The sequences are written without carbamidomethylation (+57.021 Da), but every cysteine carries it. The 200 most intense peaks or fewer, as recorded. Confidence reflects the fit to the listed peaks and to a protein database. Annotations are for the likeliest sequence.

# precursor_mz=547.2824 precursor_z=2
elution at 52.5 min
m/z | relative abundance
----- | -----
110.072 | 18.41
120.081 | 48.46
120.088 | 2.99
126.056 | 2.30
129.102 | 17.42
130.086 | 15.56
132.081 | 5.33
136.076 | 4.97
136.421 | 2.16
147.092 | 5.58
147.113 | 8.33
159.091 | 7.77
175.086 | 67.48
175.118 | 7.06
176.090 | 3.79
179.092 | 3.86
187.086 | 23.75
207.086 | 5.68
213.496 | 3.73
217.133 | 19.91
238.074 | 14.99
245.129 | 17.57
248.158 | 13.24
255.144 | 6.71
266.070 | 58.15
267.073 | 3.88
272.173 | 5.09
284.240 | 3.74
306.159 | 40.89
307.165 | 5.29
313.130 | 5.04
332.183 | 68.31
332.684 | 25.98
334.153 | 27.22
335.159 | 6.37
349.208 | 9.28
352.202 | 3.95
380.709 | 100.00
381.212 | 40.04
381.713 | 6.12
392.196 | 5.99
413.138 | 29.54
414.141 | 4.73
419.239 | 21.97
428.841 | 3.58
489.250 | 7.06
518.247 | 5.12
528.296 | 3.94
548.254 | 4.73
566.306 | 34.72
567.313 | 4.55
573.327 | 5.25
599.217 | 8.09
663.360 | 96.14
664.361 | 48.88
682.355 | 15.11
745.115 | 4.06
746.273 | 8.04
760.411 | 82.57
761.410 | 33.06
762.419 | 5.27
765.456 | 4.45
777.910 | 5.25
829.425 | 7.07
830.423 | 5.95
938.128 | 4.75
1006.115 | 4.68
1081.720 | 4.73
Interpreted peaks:
  120.081 immonium F
  159.091 immonium W
  175.118 y1
  217.133 int PF-CO
  245.129 int PF
  255.144 y2-NH3
  272.173 y2
  306.159 a2
  307.165 a2 13C
  332.183 y5++
  332.684 y5++ 13C
  334.153 b2
  335.159 b2 13C
  380.709 y6++
  381.212 y6++ 13C
  381.713 y6++ 13C2
  392.196 int PFF
  419.239 y3
  489.250 int PPFF
  566.306 y4
  567.313 y4 13C
  663.360 y5
  664.361 y5 13C
  760.411 y6
  761.410 y6 13C
  762.419 y6 13C2
Top candidate: FWPPFFPR - 99%
Error: -3.9 ppm; Share of listed intensity explained: 64%; Bonds covered: 6 of 7; Taxon: Homo sapiens; Order not shown by the fragments: F1-W2

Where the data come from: The origin of the sample is Homo sapiens. The digest was prepared with trypsin. MS/MS fragmentation: HCD.